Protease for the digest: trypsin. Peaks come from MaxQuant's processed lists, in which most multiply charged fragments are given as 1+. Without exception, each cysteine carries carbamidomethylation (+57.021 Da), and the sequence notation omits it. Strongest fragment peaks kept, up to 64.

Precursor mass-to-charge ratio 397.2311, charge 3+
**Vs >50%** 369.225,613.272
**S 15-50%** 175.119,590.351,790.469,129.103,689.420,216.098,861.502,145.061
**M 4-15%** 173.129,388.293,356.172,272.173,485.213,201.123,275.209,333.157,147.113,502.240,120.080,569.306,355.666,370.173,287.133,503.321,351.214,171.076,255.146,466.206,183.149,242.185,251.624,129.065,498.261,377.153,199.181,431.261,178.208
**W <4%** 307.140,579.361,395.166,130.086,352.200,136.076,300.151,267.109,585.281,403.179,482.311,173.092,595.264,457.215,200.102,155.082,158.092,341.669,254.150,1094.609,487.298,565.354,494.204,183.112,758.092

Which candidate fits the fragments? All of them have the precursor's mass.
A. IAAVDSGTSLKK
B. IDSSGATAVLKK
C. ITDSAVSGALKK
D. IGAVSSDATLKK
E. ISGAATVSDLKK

ISGAATVSDLKK, labeled E.

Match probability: 99%
Peak labels: 129.103 [y1-H2O]; 130.086 [y1-NH3]; 147.113 [y1]; 173.129 [a2]; 183.112 [b2-H2O]; 200.102 [internal GAA]; 201.123 [b2]; 216.098 [internal SGA]; 275.209 [y2]; 287.133 [internal SGAA]; 388.293 [y3]; 431.261 [y8^2]; 503.321 [y4]; 590.351 [y5]; 689.420 [y6]; 790.469 [y7]; 861.502 [y8]